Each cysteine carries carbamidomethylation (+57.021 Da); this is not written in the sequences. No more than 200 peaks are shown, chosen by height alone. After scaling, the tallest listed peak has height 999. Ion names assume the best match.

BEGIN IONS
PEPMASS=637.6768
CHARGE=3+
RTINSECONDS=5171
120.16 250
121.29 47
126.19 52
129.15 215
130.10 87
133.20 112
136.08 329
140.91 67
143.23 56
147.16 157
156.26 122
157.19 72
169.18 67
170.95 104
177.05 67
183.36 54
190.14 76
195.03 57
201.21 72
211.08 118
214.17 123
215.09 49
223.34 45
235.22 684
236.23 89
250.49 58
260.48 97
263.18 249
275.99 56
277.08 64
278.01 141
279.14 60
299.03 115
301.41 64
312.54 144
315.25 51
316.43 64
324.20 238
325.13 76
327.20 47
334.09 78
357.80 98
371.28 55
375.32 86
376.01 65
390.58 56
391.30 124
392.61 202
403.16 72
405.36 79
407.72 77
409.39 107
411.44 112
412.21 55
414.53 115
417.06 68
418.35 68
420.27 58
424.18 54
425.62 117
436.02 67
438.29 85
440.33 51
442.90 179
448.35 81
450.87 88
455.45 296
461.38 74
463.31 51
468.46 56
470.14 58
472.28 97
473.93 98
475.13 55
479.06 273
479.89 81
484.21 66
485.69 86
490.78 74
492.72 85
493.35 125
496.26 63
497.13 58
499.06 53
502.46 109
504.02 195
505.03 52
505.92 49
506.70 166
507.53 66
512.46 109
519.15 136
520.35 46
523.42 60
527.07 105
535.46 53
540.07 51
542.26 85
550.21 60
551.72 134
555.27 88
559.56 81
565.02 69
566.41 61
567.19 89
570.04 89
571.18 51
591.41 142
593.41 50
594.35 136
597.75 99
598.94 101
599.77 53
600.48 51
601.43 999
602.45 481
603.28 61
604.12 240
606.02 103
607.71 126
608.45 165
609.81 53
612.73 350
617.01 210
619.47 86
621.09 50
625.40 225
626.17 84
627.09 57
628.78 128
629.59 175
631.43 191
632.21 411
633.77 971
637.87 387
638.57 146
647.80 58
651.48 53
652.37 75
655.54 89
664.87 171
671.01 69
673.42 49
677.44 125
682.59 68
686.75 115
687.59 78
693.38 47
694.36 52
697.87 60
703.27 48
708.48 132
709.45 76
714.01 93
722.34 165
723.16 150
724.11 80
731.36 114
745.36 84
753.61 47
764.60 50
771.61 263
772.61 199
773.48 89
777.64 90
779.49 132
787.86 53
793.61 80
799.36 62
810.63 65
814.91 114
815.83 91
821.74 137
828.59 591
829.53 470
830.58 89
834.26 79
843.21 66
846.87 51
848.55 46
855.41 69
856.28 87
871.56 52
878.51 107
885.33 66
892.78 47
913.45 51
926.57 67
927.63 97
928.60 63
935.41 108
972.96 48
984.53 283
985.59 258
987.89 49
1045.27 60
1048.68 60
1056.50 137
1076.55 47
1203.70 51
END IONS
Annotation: 147.16: y1 +K | 391.30: y3 +LM | 601.43: y5 +PL | 771.61: y7 +GI | 828.59: y8 +G | 927.63: y9 +V | 1203.70: y11 +FE | 263.18: b2 +YV | 708.48: b6 | 855.41: b7 +F | 984.53: b8 +E | 492.72: b8 2+ | 542.26: b9 2+ +V | 129.15: y1-H2O | 235.22: a2 | 120.16: imm. F | 136.08: imm. Y | 709.45: b6 13C | 928.60: y9 13C
Plausible peptides:
#1 YVAKDMFEVGGIPLLMK, 99%
Mods: none; Calculated monoisotopic mass: 1910.0046 Da; Intensity explained: 20%; Bonds covered: 9 of 16; Protein match: Dihydroxy-acid dehydratase (ilvD, A0A1P8QVI2); Protein positions: 319-335

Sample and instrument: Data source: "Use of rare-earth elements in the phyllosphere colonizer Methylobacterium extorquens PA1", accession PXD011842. Biological source: Methylorubrum extorquens PA1. Conditions of this sample: strain: PA1; material: bacterial cells; setting: in planta (Arabidopsis thaliana phyllosphere). Enzyme used for proteolysis: trypsin. Measured on Orbitrap Fusion (HCD). Fragment tolerance: 0.5 m/z.